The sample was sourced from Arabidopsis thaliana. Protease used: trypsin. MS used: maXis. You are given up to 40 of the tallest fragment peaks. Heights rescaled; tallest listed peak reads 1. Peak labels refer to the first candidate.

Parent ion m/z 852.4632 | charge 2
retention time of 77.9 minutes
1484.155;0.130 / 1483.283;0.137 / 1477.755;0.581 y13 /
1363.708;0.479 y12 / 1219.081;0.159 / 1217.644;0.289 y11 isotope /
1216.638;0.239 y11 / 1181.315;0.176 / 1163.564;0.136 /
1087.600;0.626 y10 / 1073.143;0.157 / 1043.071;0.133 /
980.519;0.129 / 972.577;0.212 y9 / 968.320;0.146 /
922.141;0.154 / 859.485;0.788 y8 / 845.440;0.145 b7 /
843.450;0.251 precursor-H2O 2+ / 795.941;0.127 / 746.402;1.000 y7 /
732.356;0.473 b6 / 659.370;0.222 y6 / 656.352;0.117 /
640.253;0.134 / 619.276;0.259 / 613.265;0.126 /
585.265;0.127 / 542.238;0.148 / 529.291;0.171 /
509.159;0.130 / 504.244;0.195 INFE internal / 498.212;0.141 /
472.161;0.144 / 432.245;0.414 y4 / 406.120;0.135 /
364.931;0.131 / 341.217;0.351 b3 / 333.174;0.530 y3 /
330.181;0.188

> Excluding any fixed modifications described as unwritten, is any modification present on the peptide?
No modification to report.

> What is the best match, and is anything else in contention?
1) IINFEDLISNIVADK (prob. 99%)